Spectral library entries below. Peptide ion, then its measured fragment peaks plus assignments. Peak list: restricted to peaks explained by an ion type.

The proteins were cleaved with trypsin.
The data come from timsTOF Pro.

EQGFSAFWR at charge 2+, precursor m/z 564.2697
{240.101, 4} <b2-H2O+>,
{258.111, 2} <b2+>,
{297.117, 15} <b3-H2O+>,
{344.174, 2} <y2-NH3+>,
{361.200, 9} <y2+>,
{491.242, 4} <y3-NH3+>,
{508.266, 13} <y3+>,
{562.279, 5} <y4-NH3+>,
{579.305, 44} <y4+>,
{648.326, 4} <y5-H2O+>,
{649.310, 2} <y5-NH3+>,
{666.336, 84} <y5+>,
{813.405, 19} <y6+>,
{870.428, 100} <y7+>,
{981.466, 5} <y8-NH3+>,
{998.482, 3} <y8+>
Confidence in the match: 0.99

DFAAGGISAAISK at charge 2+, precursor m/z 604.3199
{234.148, 4} <y2+>,
{235.110, 68} <a2+>,
{263.106, 47} <b2+>,
{299.173, 3} <internal-AGGI>,
{315.169, 5} <internal-GGIS>,
{334.141, 29} <b3+>,
{343.199, 3} <internal-ISAA>,
{347.231, 6} <y3+>,
{418.267, 14} <y4+>,
{437.753, 4} <y10++>,
{462.196, 5} <b5+>,
{489.302, 13} <y5+>,
{519.215, 5} <b6+>,
{576.336, 38} <y6+>,
{689.419, 15} <y7+>,
{746.445, 29} <y8+>,
{772.355, 3} <b9-H2O+>,
{803.465, 100} <y9+>,
{856.484, 3} <y10-H2O+>,
{874.501, 73} <y10+>,
{945.543, 37} <y11+>
Confidence in the match: 0.99

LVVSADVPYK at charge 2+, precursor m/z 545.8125
{310.180, 10} <y2+>,
{389.223, 23} <y3-H2O+>,
{399.258, 11} <b4+>,
{407.231, 35} <y3+>,
{506.304, 12} <y4+>,
{779.398, 100} <y7+>,
{878.463, 81} <y8+>
Confidence in the match: 0.99

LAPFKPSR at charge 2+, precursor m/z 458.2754
{245.131, 4} <internal-PF>,
{276.171, 1} <internal-FK>,
{317.687, 2} <y5++>,
{341.191, 4} <y3-H2O+>,
{342.179, 9} <y3-NH3+>,
{359.204, 28} <y3+>,
{373.225, 2} <internal-PFK>,
{469.293, 2} <y4-H2O+>,
{470.273, 3} <y4-NH3+>,
{487.298, 40} <y4+>,
{634.369, 78} <y5+>,
{713.399, 12} <y6-H2O+>,
{731.422, 100} <y6+>,
{802.461, 9} <y7+>
Confidence in the match: 0.99

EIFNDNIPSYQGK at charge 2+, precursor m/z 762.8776
{390.206, 3} <b3+>,
{457.207, 4} <internal-NDNI>,
{582.284, 4} <y5+>,
{601.263, 3} <b5-H2O+>,
{661.327, 6} <y6-H2O+>,
{679.341, 100} <y6+>,
{733.317, 8} <b6+>,
{792.424, 3} <y7+>,
{818.409, 3} <a7+>,
{828.398, 3} <b7-H2O+>,
{846.408, 12} <b7+>,
{889.431, 2} <y8-NH3+>,
{906.471, 8} <y8+>,
{1021.487, 14} <y9+>,
{1135.546, 13} <y10+>,
{1265.590, 6} <y11-NH3+>,
{1282.613, 29} <y11+>
Confidence in the match: 0.99